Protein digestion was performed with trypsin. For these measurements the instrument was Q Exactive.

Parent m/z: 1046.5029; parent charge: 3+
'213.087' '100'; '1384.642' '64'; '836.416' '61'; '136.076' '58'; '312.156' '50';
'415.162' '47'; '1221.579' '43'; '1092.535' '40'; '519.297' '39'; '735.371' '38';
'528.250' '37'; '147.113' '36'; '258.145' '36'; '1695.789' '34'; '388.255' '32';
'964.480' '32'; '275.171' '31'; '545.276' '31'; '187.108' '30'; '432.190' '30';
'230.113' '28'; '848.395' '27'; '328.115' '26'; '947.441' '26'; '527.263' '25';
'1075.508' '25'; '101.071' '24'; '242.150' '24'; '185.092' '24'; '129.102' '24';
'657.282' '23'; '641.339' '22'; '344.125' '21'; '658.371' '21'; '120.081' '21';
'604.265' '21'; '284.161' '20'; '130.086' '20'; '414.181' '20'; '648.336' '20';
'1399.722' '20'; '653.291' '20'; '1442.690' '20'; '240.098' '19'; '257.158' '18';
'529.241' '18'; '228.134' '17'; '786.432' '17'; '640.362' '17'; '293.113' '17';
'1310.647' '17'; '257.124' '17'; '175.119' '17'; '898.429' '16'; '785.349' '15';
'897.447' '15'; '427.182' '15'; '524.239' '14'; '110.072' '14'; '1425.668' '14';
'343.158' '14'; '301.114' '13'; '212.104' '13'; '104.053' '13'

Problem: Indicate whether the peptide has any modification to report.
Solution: None.

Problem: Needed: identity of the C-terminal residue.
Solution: K (lysine).

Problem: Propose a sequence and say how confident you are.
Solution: QTMALLQQGENLDPDVYEQQTSEMLQK - 99%

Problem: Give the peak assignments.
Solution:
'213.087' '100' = b2-NH3+; '1384.642' '64' = y11+; '836.416' '61' = y7+; '136.076' '58' = immonium Y; '312.156' '50' = internal PDV;
'415.162' '47' = b4-NH3+; '1221.579' '43' = y10+; '1092.535' '40' = y9+; '519.297' '39' = y4+; '735.371' '38' = y6+;
'528.250' '37' = b5-NH3+; '147.113' '36' = y1+; '258.145' '36' = y2-NH3+; '1695.789' '34' = y14+; '388.255' '32' = y3+;
'964.480' '32' = y8+; '275.171' '31' = y2+; '545.276' '31' = b5+; '187.108' '30' = unknown; '432.190' '30' = b4+;
'230.113' '28' = b2+; '848.395' '27' = y14++; '328.115' '26' = internal DPD; '947.441' '26' = y8-NH3+; '527.263' '25' = b5-H2O+;
'1075.508' '25' = y9-NH3+; '101.071' '24' = a1+; '242.150' '24' = internal LQ; '185.092' '24' = unknown; '129.102' '24' = y1-H2O+;
'657.282' '23' = unknown; '641.339' '22' = b6-NH3+; '344.125' '21' = b3-NH3+; '658.371' '21' = unknown; '120.081' '21' = unknown;
'604.265' '21' = internal PDVYE; '284.161' '20' = unknown; '130.086' '20' = y1-NH3+; '414.181' '20' = b4-H2O+; '648.336' '20' = y5+;
'1399.722' '20' = unknown; '653.291' '20' = unknown; '1442.690' '20' = b13+; '240.098' '19' = unknown; '257.158' '18' = unknown;
'529.241' '18' = unknown; '228.134' '17' = internal NL; '786.432' '17' = unknown; '640.362' '17' = unknown; '293.113' '17' = internal YE;
'1310.647' '17' = b12-NH3+; '257.124' '17' = internal QQ; '175.119' '17' = unknown; '898.429' '16' = unknown; '785.349' '15' = unknown;
'897.447' '15' = b8-NH3+; '427.182' '15' = internal DPDV; '524.239' '14' = unknown; '110.072' '14' = unknown; '1425.668' '14' = b13-NH3+;
'343.158' '14' = internal NLD; '301.114' '13' = internal GEN; '212.104' '13' = b2-H2O+; '104.053' '13' = immonium M